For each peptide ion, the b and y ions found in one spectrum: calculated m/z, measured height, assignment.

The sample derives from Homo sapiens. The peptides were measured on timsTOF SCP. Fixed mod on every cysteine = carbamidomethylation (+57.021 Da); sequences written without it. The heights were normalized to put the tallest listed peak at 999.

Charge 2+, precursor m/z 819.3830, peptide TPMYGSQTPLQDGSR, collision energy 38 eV
m/z 319.172: 911 "y3"
m/z 330.148: 807 "b3"
m/z 562.258: 464 "y5"
m/z 637.265: 671 "b6"
m/z 772.395: 807 "y7"
m/z 866.371: 999 "b8"
m/z 873.442: 448 "y8"
m/z 1088.533: 288 "y10"
m/z 1145.555: 975 "y11"

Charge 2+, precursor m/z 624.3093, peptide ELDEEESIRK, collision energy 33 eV
m/z 303.214: 772 "y2"
m/z 358.161: 528 "b3"
m/z 487.203: 999 "b4"
m/z 503.330: 950 "y4"
m/z 616.246: 73 "b5"
m/z 632.373: 666 "y5"
m/z 761.415: 991 "y6"
m/z 890.458: 885 "y7"
m/z 1005.485: 366 "y8"

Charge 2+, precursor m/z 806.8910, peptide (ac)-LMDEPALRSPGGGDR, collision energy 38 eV
m/z 628.265: 340 "b5"
m/z 645.295: 603 "y7"
m/z 801.396: 999 "y8"
m/z 985.517: 423 "y10"
m/z 1055.519: 451 "b9"

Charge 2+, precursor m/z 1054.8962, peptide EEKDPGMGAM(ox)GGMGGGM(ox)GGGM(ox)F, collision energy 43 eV
m/z 313.122: 814 "y2"
m/z 427.165: 571 "y4"
m/z 502.214: 571 "b4"
m/z 631.221: 428 "y6"
m/z 745.264: 848 "y8"
m/z 787.329: 613 "b7"
m/z 802.286: 999 "y9"
m/z 844.351: 596 "b8"
m/z 933.326: 277 "y10"
m/z 990.348: 554 "y11"
m/z 1062.423: 386 "b10"

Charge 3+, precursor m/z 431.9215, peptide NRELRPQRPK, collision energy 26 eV
m/z 271.151: 301 "b2"
m/z 313.193: 902 "y5^2"
m/z 335.193: 999 "b5^2"
m/z 400.194: 381 "b3"
m/z 400.267: 295 "y3"
m/z 447.749: 467 "b7^2"
m/z 447.785: 730 "y7^2"
m/z 512.307: 489 "y8^2"
m/z 513.278: 64 "b4"
m/z 525.799: 666 "b8^2"
m/z 528.325: 548 "y4"
m/z 574.326: 639 "b9^2"
m/z 590.357: 419 "y9^2"
m/z 625.378: 446 "y5"

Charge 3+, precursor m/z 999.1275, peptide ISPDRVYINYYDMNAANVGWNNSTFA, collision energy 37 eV
m/z 237.123: 386 "y2"
m/z 338.171: 999 "y3"
m/z 416.222: 605 "b7^2"
m/z 425.203: 310 "y4"
m/z 472.764: 593 "b8^2"
m/z 529.785: 322 "b9^2"
m/z 539.246: 740 "y5"
m/z 569.304: 287 "b5"
m/z 611.317: 402 "b10^2"
m/z 653.289: 645 "y6"
m/z 668.373: 474 "b6"
m/z 692.848: 410 "b11^2"
m/z 750.362: 358 "b12^2"
m/z 815.882: 589 "b13^2"
m/z 831.436: 243 "b7"
m/z 839.368: 191 "y7"
m/z 872.904: 398 "b14^2"
m/z 896.390: 995 "y8"
m/z 908.422: 788 "b15^2"
m/z 943.941: 283 "b16^2"
m/z 944.520: 195 "b8"
m/z 995.458: 299 "y9"
m/z 1000.962: 330 "b17^2"
m/z 1050.496: 713 "b18^2"
m/z 1058.563: 155 "b9"
m/z 1079.007: 509 "b19^2"
m/z 1109.501: 263 "y10"
m/z 1172.047: 462 "b20^2"
m/z 1180.538: 251 "y11"
m/z 1221.626: 80 "b10"
m/z 1229.068: 386 "b21^2"
m/z 1286.090: 398 "b22^2"
m/z 1329.606: 155 "b23^2"
m/z 1380.130: 398 "b24^2"
m/z 1384.690: 382 "b11"

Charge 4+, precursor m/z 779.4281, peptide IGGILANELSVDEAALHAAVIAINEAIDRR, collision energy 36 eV
m/z 228.134: 592 "b3"
m/z 341.218: 751 "b4"
m/z 454.302: 509 "b5"
m/z 525.340: 675 "b6"
m/z 639.382: 210 "b7"
m/z 670.886: 700 "y12^2"
m/z 706.404: 452 "y13^2"
m/z 768.425: 999 "b8"
m/z 866.995: 541 "y16^2"
m/z 1117.598: 395 "y21^2"

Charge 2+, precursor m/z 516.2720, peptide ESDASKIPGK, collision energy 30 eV
m/z 301.187: 999 "y3"
m/z 332.109: 372 "b3"
m/z 414.271: 685 "y4"
m/z 618.273: 709 "b6"
m/z 629.398: 476 "y6"
m/z 700.435: 296 "y7"
m/z 731.357: 337 "b7"
m/z 815.462: 470 "y8"
m/z 828.410: 256 "b8"
m/z 885.431: 610 "b9"
m/z 902.494: 610 "y9"